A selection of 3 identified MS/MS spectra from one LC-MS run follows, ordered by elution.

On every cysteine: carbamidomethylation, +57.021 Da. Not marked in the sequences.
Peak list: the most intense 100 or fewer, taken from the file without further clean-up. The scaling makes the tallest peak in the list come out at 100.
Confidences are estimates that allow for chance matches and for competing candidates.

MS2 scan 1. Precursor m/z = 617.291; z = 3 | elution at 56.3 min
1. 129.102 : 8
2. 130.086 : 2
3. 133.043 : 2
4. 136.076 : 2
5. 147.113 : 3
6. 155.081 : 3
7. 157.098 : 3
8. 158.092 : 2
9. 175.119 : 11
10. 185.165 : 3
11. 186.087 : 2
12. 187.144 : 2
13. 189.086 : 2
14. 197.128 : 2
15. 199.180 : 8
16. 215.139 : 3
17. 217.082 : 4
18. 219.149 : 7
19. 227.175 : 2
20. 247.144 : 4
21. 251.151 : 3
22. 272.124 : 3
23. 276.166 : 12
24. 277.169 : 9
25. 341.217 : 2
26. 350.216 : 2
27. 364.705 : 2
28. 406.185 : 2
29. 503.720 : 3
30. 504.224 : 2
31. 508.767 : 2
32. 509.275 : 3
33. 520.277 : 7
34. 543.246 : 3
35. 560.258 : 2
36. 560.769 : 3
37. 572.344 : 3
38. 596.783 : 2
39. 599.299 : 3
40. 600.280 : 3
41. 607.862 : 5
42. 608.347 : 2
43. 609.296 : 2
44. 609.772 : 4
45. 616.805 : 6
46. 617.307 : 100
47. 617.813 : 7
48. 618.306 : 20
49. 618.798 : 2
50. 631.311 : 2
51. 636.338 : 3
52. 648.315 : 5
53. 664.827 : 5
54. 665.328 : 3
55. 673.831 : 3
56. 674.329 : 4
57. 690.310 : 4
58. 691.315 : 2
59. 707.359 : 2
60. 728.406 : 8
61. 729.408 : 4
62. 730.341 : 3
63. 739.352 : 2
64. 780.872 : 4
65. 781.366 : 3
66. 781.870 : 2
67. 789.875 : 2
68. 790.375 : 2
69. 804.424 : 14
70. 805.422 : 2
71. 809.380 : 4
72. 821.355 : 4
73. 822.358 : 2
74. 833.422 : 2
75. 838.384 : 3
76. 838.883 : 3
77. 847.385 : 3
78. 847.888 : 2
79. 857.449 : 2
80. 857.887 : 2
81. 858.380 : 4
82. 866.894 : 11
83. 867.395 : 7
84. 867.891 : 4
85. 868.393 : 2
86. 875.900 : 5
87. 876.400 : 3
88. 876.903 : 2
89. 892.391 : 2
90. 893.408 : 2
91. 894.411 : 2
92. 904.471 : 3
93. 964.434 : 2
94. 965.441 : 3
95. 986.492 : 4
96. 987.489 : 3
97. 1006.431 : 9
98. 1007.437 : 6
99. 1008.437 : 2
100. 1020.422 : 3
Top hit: VGDTMNCLIDEDRRR
How sure: 99%
Molecular formula: C72H124N26O27S2
Assigned peaks: a2 129.102 | immonium C(cam) 133.043 | b2 157.098 | y1-NH3 158.092 | y1 175.119 | b3 272.124 | y10-H2O++ 664.827 | y10-H2O++ isotope 665.328 | y10++ 673.831 | y10++ isotope 674.329 | y11-H2O++ 730.341 | y11++ 739.352 | y12-H2O++ 780.872 | y12++ 789.875 | y12++ isotope 790.375 | b14++ 838.384 | b14++ isotope 838.883 | y13++ 847.385 | y13++ isotope 847.888 | y14-H2O++ 866.894 | y14-H2O++ isotope 867.395 | y14-H2O++ 2nd isotope 867.891 | y14-H2O++ 3rd isotope 868.393 | y14++ 875.900 | y14++ isotope 876.400 | y14++ 2nd isotope 876.903

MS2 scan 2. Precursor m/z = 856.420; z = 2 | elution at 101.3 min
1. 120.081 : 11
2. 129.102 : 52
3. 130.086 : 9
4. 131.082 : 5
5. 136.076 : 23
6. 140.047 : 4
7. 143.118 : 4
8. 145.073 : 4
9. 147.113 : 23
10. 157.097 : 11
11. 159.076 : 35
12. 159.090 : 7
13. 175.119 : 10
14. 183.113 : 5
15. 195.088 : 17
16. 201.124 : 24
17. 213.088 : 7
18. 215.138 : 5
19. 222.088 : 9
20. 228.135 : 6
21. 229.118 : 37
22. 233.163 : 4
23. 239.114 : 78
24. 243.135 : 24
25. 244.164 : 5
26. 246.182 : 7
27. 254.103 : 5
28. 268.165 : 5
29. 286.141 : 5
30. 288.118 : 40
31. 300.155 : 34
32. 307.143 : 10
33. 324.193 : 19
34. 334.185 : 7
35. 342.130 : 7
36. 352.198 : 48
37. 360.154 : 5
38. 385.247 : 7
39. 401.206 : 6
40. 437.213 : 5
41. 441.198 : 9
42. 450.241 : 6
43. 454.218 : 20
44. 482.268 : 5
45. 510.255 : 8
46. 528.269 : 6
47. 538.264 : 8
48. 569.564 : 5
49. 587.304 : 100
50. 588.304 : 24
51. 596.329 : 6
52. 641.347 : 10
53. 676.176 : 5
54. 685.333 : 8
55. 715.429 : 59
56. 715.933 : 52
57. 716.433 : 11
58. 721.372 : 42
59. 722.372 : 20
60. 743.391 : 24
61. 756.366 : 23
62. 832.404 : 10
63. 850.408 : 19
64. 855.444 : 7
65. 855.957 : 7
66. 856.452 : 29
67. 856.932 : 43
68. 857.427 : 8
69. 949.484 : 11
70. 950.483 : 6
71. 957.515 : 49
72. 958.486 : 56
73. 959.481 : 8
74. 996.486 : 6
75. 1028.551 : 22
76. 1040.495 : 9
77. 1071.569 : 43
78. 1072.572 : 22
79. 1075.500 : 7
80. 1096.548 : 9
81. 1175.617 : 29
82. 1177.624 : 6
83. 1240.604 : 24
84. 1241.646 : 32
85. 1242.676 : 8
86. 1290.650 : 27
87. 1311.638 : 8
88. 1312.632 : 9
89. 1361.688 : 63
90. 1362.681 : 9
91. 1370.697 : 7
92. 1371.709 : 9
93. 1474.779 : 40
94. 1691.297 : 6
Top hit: SAELAGSFVEPAVFCK
How sure: 99%
Molecular formula: C77H118N18O24S
Assigned peaks: immonium F 120.081 | y1-H2O 129.102 | y1-NH3 130.086 | a2 131.082 | y1 147.113 | b2 159.076 | b3 288.118 | y2 307.143 | b4 401.206 | y3 454.218 | y6 721.372 | y6 isotope 722.372 | y7-H2O 832.404 | y7 850.408 | y8 949.484 | y8 isotope 950.483 | y9 1096.548 | y11 1240.604 | y12 1311.638 | y12 isotope 1312.632
Probable second peptide in the scan: EVLEGIISQGVPDEVK/2 at m/z 856.46, with b2 229.118 | y2 246.182 | b5 528.269 | y5 587.304 | b6 641.347 | y7 743.391 | y9 958.486 | y10 1071.569

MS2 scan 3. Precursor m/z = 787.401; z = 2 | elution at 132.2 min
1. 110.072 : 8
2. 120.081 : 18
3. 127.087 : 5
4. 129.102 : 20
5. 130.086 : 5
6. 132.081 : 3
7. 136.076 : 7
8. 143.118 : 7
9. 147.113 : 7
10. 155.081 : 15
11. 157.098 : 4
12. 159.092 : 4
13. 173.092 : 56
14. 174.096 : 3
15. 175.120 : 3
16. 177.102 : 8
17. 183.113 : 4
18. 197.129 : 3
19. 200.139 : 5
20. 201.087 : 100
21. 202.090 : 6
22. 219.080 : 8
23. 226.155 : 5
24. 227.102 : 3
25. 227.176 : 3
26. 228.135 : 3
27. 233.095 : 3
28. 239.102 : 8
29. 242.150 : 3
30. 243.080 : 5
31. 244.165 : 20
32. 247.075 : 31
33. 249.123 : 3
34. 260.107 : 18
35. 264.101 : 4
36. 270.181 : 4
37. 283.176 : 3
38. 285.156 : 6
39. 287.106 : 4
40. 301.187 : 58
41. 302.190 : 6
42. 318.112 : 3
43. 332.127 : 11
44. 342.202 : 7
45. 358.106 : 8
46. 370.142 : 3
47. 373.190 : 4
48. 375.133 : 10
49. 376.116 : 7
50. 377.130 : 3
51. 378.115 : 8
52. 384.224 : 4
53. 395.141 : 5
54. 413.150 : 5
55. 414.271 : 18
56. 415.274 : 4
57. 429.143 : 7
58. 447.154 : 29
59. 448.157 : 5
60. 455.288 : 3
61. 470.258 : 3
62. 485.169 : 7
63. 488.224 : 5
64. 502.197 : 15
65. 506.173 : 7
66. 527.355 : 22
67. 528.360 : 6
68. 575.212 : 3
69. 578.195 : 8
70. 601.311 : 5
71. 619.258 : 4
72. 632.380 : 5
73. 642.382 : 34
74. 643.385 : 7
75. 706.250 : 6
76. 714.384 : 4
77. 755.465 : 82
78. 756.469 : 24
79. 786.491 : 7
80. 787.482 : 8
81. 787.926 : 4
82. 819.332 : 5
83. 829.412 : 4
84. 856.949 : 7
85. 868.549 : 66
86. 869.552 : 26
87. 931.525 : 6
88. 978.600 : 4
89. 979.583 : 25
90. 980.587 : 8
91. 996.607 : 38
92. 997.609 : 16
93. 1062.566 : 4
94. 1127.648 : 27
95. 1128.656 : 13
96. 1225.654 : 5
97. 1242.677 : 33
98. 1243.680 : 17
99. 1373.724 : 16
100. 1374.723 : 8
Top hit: AEMDMQILDLLGPK
How sure: 99%
Molecular formula: C68H116N16O22S2
Assigned peaks: int GP-CO 127.087 | y1-H2O 129.102 | y1-NH3 130.086 | y1 147.113 | int GP 155.081 | a2 173.092 | a2 isotope 174.096 | b2 201.087 | b2 isotope 202.090 | int MD-CO 219.080 | y2-H2O 226.155 | int IL 227.176 | int QI 242.150 | y2 244.165 | int MD 247.075 | int MQ 260.107 | y3-H2O 283.176 | y3 301.187 | y3 isotope 302.190 | b3 332.127 | int ILD 342.202 | int EMD-H2O 358.106 | int MQI 373.190 | int DMQ 375.133 | int EMD 376.116 | int MDM 378.115 | y4 414.271 | y4 isotope 415.274 | b4-H2O 429.143 | b4 447.154 | b4 isotope 448.157 | int ILDL 455.288 | int QILD 470.258 | int MDMQ 506.173 | y5 527.355 | y5 isotope 528.360 | b5 578.195 | y6 642.382 | y6 isotope 643.385 | b6 706.250 | y7 755.465 | y7 isotope 756.469 | b7 819.332 | y8 868.549 | y8 isotope 869.552 | y9-H2O 978.600 | y9-NH3 979.583 | y9-NH3 isotope 980.587 | y9 996.607 | y9 isotope 997.609 | y10 1127.648 | y10 isotope 1128.656 | y11-NH3 1225.654 | y11 1242.677 | y11 isotope 1243.680 | y12 1373.724 | y12 isotope 1374.723

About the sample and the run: Derived from Nematostella vectensis. Digestion enzyme: trypsin. MS instrument: Q Exactive | fragmentation: HCD.